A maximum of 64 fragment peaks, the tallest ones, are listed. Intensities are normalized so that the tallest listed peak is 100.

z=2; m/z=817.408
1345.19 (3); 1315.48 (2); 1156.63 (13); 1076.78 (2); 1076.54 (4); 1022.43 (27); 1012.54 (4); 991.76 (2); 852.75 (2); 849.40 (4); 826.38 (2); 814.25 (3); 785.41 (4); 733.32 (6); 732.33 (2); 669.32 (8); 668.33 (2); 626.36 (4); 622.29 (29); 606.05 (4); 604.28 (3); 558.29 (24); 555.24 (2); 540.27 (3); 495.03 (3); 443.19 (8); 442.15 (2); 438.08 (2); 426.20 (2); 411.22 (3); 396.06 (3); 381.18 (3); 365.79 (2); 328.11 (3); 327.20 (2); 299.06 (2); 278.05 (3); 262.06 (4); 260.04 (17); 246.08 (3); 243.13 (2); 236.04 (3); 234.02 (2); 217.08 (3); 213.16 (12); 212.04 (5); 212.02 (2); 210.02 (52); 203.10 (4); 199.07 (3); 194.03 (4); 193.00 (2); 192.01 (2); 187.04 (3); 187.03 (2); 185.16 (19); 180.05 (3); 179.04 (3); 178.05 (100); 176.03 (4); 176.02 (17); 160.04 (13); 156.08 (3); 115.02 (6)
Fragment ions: 381.18 y3 +SM(+15.99)K | 622.29 y6 +PGS | 849.40 y8 +VQ | 1076.54 y11 +GGL | 213.16 b2 +LV | 558.29 b5 +ESE | 785.41 b8 +GGL | 1012.54 b10 +VQ | 604.28 y6-18 | 732.33 y7-18 | 733.32 y7-17 | 411.22 b4-18 | 540.27 b5-18 | 185.16 a2 | 327.20 int GGLV
Hits:
1. LVESEGGLVQPGSSM(+15.99)K (fairly high)
Bond coverage: 5 of 15 | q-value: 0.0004 | Source protein: Immunoglobulin heavy variable 5-16 (Ighv5-16, A0A0B4J1P4) | Residues: 23-38 | Taxon: Mus musculus | Precursor neutral mass: 1632.801 Da

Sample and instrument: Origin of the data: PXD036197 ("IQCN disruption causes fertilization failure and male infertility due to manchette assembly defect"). Sample from Mus musculus. The peptides result from digestion with trypsin. MS/MS acquired on Q Exactive HF. Multiply charged fragments may be listed at their singly charged m/z, since the data were charge-deconvoluted.